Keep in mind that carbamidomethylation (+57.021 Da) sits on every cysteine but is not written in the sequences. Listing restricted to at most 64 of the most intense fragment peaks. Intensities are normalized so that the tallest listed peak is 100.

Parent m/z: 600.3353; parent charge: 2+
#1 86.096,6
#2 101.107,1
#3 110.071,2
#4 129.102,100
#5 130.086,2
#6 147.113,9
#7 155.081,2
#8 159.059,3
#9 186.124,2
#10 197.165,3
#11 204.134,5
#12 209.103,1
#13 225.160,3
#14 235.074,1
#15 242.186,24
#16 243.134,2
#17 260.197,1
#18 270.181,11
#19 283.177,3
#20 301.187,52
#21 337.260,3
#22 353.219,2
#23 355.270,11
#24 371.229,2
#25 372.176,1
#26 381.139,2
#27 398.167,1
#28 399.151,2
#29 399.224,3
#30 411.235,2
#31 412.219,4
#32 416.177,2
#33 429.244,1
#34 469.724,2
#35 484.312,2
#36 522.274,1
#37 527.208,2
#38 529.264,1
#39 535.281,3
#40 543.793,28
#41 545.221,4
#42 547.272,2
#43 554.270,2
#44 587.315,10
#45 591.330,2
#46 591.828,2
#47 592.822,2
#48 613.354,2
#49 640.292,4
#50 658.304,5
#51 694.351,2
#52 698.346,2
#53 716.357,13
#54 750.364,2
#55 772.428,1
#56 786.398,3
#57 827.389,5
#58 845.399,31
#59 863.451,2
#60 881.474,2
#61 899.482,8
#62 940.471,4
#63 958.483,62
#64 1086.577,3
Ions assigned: 86.096 -> immonium L/I, 101.107 -> immonium K, 129.102 -> y1-H2O, 130.086 -> y1-NH3, 147.113 -> y1, 155.081 -> PG internal, 186.124 -> y2-H2O, 204.134 -> y2, 225.160 -> b2-NH3, 242.186 -> b2, 243.134 -> IE internal, 283.177 -> y3-H2O, 301.187 -> y3, 337.260 -> b3-H2O, 353.219 -> KIE-H2O internal, 355.270 -> b3, 371.229 -> KIE internal, 372.176 -> IEE internal, 411.235 -> y4-H2O, 412.219 -> y4-NH3, 416.177 -> EGTQ internal, 429.244 -> y4, 484.312 -> b4, 535.281 -> y10-NH3++, 543.793 -> y10++, 587.315 -> y6, 591.330 -> prec-H2O++, 591.828 -> prec-H2O++ 13C, 613.354 -> b5, 698.346 -> y7-H2O, 716.357 -> y7, 827.389 -> y8-H2O, 845.399 -> y8, 881.474 -> b8-H2O, 899.482 -> b8, 940.471 -> y9-H2O, 958.483 -> y9, 1086.577 -> y10
Putative IDs:
- IKIEEGTQPGK (0.99)
Modified residues: none; Calculated mass: 1198.6558 Da; Error: +0.2 ppm; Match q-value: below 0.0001; Species: Prevotella intermedia; Observed mass: 1198.656 Da

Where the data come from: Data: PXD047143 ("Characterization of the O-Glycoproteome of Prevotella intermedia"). The specimen is from Prevotella intermedia ATCC 25611 = DSM 20706. Sample conditions: strain: ATCC 25611. Digest: trypsin. The experiment used Orbitrap Fusion Lumos as its mass spectrometer.